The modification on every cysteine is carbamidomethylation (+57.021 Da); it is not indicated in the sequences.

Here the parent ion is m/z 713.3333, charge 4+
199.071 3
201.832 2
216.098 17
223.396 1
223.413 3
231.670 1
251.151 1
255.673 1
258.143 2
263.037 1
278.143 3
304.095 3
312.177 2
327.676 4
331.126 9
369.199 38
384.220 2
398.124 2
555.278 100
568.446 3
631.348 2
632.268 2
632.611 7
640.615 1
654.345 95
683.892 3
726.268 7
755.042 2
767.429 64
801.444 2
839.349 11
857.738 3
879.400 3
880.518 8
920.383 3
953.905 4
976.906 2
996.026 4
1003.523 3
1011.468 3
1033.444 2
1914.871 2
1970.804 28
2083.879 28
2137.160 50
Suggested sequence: SQDEEHIGHVMKEM[Oxidation]DGMIIVWGHR (80%); else SQDEEHIGHVM[Oxidation]KEMDGMIIVWGHR (15%)
Organism: Nitrososphaera viennensis
Precursor neutral mass: 2849.304 Da
Annotation for the first candidate: 312.177 y2, 369.199 y3, 555.278 y4, 278.143 y4^2+, 654.345 y5, 327.676 y5^2+, 767.429 y6, 384.220 y6^2+, 880.518 y7, 216.098 b2, 331.126 b3, 726.268 b6, 839.349 b7, 632.268 b11^2+, 920.383 b16^2+, 1970.804 b17, 2083.879 b18, 199.071 b2-NH3, 976.906 b17-H2O^2+, 251.151 internal-HI, 258.143 internal-KE, 304.095 internal-DGM

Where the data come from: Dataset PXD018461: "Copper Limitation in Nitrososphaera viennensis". Organism(s): Nitrososphaera viennensis EN76. The sample: strain: EN76; material: cells; treatment: copper limitation (TETA chelator); time: 13 days; extract: TRIzol protein extract. Enzymatic digestion was performed using trypsin. The spectra were recorded on Q Exactive Plus. Fragments with a clear isotope pattern were recalculated as singly charged ions.